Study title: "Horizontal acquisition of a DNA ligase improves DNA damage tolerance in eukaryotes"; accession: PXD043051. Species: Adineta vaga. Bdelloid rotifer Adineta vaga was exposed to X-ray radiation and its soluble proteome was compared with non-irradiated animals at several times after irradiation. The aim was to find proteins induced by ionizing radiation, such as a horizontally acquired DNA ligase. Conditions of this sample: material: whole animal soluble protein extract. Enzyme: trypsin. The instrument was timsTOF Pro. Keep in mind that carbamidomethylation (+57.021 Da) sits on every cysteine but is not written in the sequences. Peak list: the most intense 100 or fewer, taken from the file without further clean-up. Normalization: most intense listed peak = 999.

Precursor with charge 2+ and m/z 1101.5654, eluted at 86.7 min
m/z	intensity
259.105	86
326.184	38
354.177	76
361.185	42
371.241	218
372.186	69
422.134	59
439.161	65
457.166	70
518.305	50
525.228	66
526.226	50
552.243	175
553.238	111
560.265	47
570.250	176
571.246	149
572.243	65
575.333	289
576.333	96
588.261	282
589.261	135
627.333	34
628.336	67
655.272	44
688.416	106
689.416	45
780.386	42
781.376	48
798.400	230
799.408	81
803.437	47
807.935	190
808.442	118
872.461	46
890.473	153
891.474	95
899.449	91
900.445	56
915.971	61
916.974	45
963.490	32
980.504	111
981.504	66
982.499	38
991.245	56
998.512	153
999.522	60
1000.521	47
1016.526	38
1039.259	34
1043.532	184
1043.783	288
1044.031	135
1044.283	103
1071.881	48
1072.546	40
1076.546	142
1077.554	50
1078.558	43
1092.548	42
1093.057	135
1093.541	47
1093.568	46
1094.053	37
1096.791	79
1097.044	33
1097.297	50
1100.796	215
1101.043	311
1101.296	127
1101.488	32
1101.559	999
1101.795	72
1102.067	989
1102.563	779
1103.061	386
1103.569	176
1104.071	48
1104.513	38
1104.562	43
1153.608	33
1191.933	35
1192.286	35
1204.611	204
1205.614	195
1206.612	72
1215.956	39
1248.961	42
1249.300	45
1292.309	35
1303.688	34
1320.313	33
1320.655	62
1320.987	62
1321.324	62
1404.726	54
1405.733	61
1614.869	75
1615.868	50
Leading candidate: no peptide assigned
Neutral mass: 2201.116 Da